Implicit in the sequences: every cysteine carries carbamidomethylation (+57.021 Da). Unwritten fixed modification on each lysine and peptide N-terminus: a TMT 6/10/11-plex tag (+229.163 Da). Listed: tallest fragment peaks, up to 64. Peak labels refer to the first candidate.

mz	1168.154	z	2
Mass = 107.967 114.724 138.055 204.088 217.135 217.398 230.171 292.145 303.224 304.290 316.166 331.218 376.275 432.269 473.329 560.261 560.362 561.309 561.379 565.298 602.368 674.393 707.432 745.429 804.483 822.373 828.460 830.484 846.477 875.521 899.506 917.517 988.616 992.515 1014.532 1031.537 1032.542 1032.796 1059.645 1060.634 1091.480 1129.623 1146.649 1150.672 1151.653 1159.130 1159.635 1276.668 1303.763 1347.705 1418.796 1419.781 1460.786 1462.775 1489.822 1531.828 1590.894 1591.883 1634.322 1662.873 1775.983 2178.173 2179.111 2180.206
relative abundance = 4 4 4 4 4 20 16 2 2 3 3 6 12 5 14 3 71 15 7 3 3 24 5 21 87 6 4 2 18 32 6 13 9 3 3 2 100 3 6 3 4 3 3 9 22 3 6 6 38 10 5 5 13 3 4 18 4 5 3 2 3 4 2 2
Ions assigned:
ion	m/z
y1	376.275
y3	560.362
y4	707.432
y5	804.483
y6	875.521
y7	988.616
y8	1059.645
y10	1303.763
y11	1418.796
y12	1489.822
y13	1590.894
b1	331.218
b2	432.269
b3	561.309
b4	674.393
b5	745.429
b6	846.477
b7	917.517
b8	1032.542
b10	1276.668
b11	1347.705
b12	1460.786
b13	1531.828
b6-H2O	828.460
b7-H2O	899.506
b8-H2O	1014.532
a1	303.224
precursor-NH3++	1159.635
internal-PFA	316.166
cleaved tag	230.171
Possible sequences:
* TTELATADPFALAPFPSK [99%]
Chemical formula: C103[13C]8H173N21[15N]2O31
Theoretical neutral mass: 2334.2877 Da
Cleavages seen: 15 of 17
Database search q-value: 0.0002
Neutral mass: 2334.293 Da

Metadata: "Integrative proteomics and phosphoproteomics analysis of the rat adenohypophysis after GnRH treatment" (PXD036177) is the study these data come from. Species: Rattus norvegicus. Sample details: material: adenohypophysis; multiplexed conditions: negative control and GnRH (gonadorelin) treated. The protein sample was treated with trypsin for digestion. The peptide ions were fragmented by HCD; the mass spectrometer was Q Exactive HF.